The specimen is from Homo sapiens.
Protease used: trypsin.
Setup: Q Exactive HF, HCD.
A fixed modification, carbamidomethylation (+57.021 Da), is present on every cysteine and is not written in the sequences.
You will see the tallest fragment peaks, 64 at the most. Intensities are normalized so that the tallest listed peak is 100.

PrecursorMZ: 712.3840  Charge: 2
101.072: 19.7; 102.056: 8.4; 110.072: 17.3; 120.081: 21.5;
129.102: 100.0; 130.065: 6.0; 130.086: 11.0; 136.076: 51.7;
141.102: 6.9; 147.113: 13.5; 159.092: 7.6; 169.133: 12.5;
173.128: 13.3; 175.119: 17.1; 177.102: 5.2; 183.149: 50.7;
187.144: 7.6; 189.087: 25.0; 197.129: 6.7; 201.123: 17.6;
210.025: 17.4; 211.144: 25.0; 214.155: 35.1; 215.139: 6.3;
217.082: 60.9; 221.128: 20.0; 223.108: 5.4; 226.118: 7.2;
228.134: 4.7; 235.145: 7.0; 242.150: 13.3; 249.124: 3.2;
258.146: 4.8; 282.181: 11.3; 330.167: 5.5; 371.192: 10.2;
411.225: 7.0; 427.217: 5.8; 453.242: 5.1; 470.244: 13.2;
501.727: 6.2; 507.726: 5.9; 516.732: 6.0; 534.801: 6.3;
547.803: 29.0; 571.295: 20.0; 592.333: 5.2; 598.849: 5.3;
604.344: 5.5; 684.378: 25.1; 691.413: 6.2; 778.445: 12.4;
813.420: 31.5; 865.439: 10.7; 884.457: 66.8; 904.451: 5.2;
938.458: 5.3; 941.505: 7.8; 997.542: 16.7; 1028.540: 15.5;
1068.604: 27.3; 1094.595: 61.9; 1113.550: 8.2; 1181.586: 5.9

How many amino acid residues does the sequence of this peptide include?
The peptide is 13 residues long.

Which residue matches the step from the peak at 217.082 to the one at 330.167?
That is a gap of 113.085, so it matches leucine or isoleucine (L/I) (residue mass 113.084).

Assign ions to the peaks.
175.119 -> y1 +R, 470.244 -> y4 +GHT, 571.295 -> y5 +T, 684.378 -> y6 +L, 813.420 -> y7 +E, 884.457 -> y8 +A, 997.542 -> y9 +I, 1094.595 -> y10 +P, 547.803 -> y10^2+, 604.344 -> y11^2+ +L, 217.082 -> b2 +SE, 330.167 -> b3 +L, 427.217 -> b4 +P, 189.087 -> a2, 282.181 -> internal PIA, 411.225 -> internal PIAE, 102.056 -> imm(E), 110.072 -> imm(H)

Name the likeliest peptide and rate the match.
SELPIAELTGHTR 99%

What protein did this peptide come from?
WD repeat-containing protein 26 (WDR26, Q9H7D7), residues 602 to 614.